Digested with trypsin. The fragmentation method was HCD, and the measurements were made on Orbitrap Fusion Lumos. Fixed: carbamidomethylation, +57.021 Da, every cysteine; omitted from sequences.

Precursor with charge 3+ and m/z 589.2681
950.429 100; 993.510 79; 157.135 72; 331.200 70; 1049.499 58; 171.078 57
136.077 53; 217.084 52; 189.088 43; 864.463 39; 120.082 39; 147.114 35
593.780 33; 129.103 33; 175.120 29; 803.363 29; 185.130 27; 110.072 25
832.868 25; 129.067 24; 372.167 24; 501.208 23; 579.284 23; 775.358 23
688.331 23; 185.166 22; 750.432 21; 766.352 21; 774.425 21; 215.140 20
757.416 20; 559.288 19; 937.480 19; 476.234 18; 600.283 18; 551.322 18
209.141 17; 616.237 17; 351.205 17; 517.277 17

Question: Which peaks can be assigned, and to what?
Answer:
- 110.07: immonium H
- 120.08: immonium F
- 129.10: y1-H2O
- 147.11: y1
- 189.09: a2
- 217.08: b2
- 331.20: y3
- 559.29: y5
- 593.78: y10++
- 688.33: y6
- 766.35: y13-H2O++
- 775.36: y13++
- 803.36: y7
- 832.87: y14++
- 950.43: y8
- 1049.50: y9

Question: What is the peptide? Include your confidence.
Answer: TDESFHVFDENNPSK - very strong

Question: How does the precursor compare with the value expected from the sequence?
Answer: Taking 589.2603 as the calculated m/z, the error equals +13.2 ppm.

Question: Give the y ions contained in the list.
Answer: y1, y3, y5, y6, y7, y8, y9, y10, y13 and y14.

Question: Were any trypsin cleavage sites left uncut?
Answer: No missed sites.